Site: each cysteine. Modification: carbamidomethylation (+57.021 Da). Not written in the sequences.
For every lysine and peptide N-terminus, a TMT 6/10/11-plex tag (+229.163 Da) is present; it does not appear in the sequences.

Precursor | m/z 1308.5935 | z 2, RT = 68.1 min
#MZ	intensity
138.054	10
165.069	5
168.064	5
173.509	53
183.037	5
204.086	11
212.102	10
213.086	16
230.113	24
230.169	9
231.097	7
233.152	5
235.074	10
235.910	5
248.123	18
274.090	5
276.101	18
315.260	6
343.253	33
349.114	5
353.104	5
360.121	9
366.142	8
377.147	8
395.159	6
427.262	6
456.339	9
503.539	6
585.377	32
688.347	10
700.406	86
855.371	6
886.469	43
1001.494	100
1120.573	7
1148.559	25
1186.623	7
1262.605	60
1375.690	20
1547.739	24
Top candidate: LLEDGEDFNLGDALDSSNSM[Oxidation]QT - 99%
Precursor error: -0.9 ppm | Bonds covered: 12 of 21 | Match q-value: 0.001 | Measured neutral mass: 2615.172 Da | Termini: one end was not made by the enzyme
Explained peaks:
| m/z | ion |
|---|---|
| 1001.49 | b7 |
| 700.41 | b4 |
| 1262.61 | b9 |
| 886.47 | b6 |
| 343.25 | b1 |
| 585.38 | b3 |
| 1148.56 | b8 |
| 230.11 | y2-H2O |
| 1547.74 | b12 |
| 1375.69 | b10 |
| 276.10 | M[Oxidation]Q internal |
| 248.12 | y2 |
| 235.07 | SM[Oxidation] internal |
| 230.17 | cleaved tag |
| 456.34 | b2 |
| 377.15 | y3-H2O |
| 1120.57 | a8 |
| 231.10 | y2-NH3 |
| 395.16 | y3 |
| 315.26 | a1 |
| 349.11 | NSM[Oxidation] internal |

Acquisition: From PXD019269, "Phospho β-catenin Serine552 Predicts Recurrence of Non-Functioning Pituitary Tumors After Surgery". The sample was obtained from Homo sapiens. The peptides come from proteins digested with trypsin. The peptide ions were fragmented by HCD; the mass spectrometer was LTQ Orbitrap.